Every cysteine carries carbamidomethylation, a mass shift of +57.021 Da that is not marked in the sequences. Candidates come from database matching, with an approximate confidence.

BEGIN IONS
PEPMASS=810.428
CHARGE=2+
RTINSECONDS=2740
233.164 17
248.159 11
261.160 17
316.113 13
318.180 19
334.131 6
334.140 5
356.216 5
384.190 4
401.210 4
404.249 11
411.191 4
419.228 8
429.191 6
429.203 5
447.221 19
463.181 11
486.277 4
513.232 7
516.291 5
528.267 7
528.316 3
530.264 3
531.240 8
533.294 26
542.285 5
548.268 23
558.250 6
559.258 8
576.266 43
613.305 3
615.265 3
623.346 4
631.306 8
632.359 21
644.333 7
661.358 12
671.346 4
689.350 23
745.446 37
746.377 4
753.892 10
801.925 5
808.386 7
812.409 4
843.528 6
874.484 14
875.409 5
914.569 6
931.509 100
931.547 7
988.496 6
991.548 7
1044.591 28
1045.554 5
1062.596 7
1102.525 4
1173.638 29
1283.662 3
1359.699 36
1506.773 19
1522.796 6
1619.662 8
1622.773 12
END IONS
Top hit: LFGEEIGELVEGVTK
Confidence in the match: 99%
Molecular formula: C73H118N16O25
Theoretical neutral mass: 1618.8454 Da
Intensity explained: 75%
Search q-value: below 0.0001
From protein: GTP pyrophosphokinase rsh (spoT, A0A0H3C9W6)
Identified fragments: 233.164 a2, 248.159 y2, 261.160 b2, 316.113 internal-GEE, 318.180 b3, 334.140 internal-FGE, 404.249 y4, 419.228 a4, 447.221 b4, 463.181 internal-FGEE, 533.294 y5, 548.268 a5, 558.250 b5-H2O, 576.266 b5, 632.359 y6, 661.358 a6, 671.346 b6-H2O, 689.350 b6, 745.446 y7, 746.377 b7, 753.892 y14 2+, 801.925 precursor-NH3 2+, 874.484 y8, 875.409 b8, 931.509 y9, 988.496 b9, 1044.591 y10, 1173.638 y11, 1359.699 y13, 1506.773 y14

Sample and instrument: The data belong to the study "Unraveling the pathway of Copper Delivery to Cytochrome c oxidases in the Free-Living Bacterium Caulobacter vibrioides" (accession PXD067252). In terms of species, the sample is from Caulobacter vibrioides NA1000. Sample details: strain: NA1000; material: whole cells. The digesting enzyme was trypsin. Recorded on timsTOF Pro.